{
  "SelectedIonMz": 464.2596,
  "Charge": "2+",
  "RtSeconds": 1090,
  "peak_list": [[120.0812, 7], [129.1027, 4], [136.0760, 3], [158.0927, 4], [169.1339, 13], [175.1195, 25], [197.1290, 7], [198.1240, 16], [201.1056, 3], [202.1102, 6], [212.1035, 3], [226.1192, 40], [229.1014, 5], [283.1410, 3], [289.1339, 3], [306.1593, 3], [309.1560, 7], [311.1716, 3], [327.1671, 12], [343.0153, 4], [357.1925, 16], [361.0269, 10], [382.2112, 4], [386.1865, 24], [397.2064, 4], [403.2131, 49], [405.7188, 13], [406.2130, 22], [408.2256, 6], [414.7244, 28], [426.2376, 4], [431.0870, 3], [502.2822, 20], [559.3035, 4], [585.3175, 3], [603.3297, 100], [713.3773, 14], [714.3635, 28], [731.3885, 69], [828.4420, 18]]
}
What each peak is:
y_1+ +R	175.1195
y_2+ +M	306.1593
y_3+ +P	403.2131
y_4+ +V	502.2822
y_5+ +T	603.3297
y_6+ +Q	731.3885
y_7+ +P	828.4420
y_7++	414.7244
b_2+ +VP	197.1290
b_4+ +QT	426.2376
y_1-NH3+	158.0927
y_2-NH3+	289.1339
y_3-NH3+	386.1865
y_5-H2O+	585.3175
y_6-H2O+	713.3773
y_6-NH3+	714.3635
y_6-H2O++	357.1925
y_7-H2O++	405.7188
y_7-NH3++	406.2130
b_4-H2O+	408.2256
a_2+	169.1339
PQ-CO internal	198.1240
PM-CO internal	201.1056
PQ internal	226.1192
PM internal	229.1014
PQT-H2O internal	309.1560
PQT internal	327.1671
Candidate peptides:
#1 VPQTVPMR | near certain, 99%
Modifications: none; Mass error: +4.2 ppm; Bond coverage: 7 of 7; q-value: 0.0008; Protein: Transcriptional coactivator YAP1 (YAP1, P46937); Neutral mass: 926.505 Da; Order not fixed by the main ion series: none

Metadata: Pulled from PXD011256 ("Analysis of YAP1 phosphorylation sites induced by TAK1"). Species: Homo sapiens. Sample conditions: strain: HEK293T; material: cells; genotype: Flag-YAP with HA-TAK1 overexpression; extract: anti-Flag immunoprecipitate (YAP). Protein digestion was performed with trypsin. Data were collected with HCD fragmentation on LTQ Orbitrap Elite.